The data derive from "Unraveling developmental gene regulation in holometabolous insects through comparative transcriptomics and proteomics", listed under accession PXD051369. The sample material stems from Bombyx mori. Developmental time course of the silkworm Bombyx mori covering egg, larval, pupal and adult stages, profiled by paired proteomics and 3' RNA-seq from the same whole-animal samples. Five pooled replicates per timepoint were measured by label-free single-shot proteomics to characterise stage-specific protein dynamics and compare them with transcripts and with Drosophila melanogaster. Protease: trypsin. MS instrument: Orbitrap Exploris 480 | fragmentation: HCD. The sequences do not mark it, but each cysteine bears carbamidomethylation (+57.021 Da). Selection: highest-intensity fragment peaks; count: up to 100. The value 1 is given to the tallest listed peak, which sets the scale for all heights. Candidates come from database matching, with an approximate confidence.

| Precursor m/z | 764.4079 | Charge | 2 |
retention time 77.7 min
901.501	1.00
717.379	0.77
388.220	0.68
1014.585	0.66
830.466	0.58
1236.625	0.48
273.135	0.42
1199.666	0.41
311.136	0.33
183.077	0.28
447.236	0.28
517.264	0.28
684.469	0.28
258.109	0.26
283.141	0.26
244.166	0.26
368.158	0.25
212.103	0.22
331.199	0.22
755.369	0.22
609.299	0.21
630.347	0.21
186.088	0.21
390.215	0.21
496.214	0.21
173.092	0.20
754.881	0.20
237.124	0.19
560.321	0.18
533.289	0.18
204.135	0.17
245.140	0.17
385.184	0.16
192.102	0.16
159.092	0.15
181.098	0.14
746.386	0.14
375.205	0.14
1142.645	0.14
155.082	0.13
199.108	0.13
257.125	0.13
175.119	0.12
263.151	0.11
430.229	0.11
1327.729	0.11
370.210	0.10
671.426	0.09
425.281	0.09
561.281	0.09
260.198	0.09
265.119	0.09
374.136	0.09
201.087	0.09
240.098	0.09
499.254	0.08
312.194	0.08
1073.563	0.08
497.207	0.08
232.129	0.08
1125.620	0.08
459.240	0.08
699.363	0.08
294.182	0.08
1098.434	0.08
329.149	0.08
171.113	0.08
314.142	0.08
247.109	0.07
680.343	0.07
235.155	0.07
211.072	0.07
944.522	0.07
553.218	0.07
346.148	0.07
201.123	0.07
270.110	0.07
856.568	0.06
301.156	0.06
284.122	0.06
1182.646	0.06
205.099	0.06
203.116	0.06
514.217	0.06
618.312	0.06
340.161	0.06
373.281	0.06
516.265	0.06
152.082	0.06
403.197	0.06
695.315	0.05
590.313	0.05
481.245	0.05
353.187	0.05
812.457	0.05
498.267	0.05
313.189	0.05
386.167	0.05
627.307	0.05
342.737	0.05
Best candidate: EAGAGQLAISLEGPSK
Chance of being right: 99%
Modified residues: none
Monoisotopic mass: 1526.7940 Da
Order taken from the database: E1-A2, P14-K16
Peak assignments:
331.20 y3
388.22 y4
517.26 y5
630.35 y6
717.38 y7
830.47 y8
901.50 y9
1014.59 y10
1142.65 y11
1199.67 y12
1327.73 y14
201.09 b2
258.11 b3
329.15 b4
386.17 b5
627.31 b7
313.19 y3-H2O
370.21 y4-H2O
499.25 y5-H2O
699.36 y7-H2O
812.46 y8-H2O
1125.62 y11-NH3
1182.65 y12-NH3
183.08 b2-H2O
240.10 b3-H2O
311.14 b4-H2O
368.16 b5-H2O
496.21 b6-H2O
497.21 b6-NH3
609.30 b7-H2O
680.34 b8-H2O
173.09 a2
155.08 int GP
186.09 int GQ
201.12 int IS
257.13 int AGQ
284.12 int EGP